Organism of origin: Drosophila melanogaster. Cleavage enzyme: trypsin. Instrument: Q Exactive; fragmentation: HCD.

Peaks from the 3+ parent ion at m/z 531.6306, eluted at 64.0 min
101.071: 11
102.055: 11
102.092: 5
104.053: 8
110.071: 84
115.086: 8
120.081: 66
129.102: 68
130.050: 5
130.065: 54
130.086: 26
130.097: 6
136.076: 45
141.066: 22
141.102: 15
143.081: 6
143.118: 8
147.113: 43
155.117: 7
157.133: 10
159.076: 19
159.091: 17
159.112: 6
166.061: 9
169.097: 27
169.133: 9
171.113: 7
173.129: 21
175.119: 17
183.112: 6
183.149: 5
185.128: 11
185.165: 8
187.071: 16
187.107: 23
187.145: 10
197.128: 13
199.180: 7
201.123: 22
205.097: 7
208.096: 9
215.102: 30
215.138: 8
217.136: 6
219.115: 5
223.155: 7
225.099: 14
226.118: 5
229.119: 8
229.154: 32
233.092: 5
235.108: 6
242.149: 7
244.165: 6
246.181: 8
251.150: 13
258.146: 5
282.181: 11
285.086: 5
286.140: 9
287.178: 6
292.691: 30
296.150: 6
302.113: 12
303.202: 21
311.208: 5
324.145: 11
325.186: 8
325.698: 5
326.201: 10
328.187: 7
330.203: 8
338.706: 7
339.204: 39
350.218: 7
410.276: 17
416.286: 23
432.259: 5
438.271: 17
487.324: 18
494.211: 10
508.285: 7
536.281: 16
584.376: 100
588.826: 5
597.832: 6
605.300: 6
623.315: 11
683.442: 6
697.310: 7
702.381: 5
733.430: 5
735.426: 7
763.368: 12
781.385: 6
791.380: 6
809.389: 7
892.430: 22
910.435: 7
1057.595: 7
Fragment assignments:
ion	m/z
y(1) +K	147.113
y(2) +V	246.181
y(3) +G	303.202
y(4) +L	416.286
y(5) +A	487.324
y(5)²⁺	244.165
y(6) +P	584.376
y(6)²⁺	292.691
y(7) +V	683.442
y(10) +SWT	1057.595
y(11)²⁺ +H	597.832
b(2) +AD	187.071
b(3) +V	286.140
b(5) +IH	536.281
b(6) +S	623.315
b(7) +W	809.389
b(8) +T	910.435
y(1)-H2O	129.102
y(1)-NH3	130.086
y(2)-NH3	229.154
y(11)-H2O²⁺	588.826
b(6)-H2O	605.300
b(7)-H2O	791.380
b(8)-H2O	892.430
a(2)	159.076
a(3)	258.146
a(5)	508.285
internal-ALG	242.149
internal-PAL	282.181
internal-DVI	328.187
internal-PALG	339.204
internal-VIH	350.218
internal-PALGV	438.271
immonium H	110.071
immonium W	159.091
Call: ADVIHSWTVPALGVK
Certainty: 0.99
Modified residues: none
Calculated mass: 1591.8722 Da
Precursor mass error: -1.4 ppm
Matched intensity: 48%
Bond coverage: 13 of 14
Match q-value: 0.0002
Cleavage: one end was not made by the enzyme
Order not fixed by the main ion series: A1-D2